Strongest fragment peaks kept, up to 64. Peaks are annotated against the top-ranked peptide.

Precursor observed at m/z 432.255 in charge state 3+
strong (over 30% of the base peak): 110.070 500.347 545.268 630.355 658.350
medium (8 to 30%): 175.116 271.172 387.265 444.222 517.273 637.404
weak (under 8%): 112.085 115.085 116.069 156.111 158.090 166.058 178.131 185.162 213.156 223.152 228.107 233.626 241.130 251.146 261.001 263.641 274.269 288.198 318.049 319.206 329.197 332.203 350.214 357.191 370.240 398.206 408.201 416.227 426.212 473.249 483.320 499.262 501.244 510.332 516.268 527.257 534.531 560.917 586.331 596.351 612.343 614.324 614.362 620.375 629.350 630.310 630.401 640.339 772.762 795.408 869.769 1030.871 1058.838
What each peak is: 110.070 imm(H), 112.085 imm(R-NH3), 158.090 y1-NH3, 175.116 y1, 185.162 IV-CO internal, 213.156 IV internal, 223.152 HI-CO internal, 251.146 HI internal, 271.172 y2-NH3, 288.198 y2, 319.206 y5 2+, 350.214 HIV internal, 370.240 y3-NH3, 387.265 y3, 398.206 b5 2+, 483.320 y4-NH3, 500.347 y4, 620.375 y5-NH3, 630.355 a4, 637.404 y5, 640.339 b4-H2O, 658.350 b4, 795.408 b5
Best candidate: [TMT6plex]-LDEAHIVLR (confidence 75%)
Precursor neutral mass: 1293.743 Da

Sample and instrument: Organism of origin: Mus musculus. Experimental condition: run type: fraction series; material: striatum; mixed conditions: vehicle + L-dopa and sitagliptin + L-dopa; fraction: fraction 03. The digestion used trypsin. Recorded with HCD fragmentation (instrument: Orbitrap Exploris 240).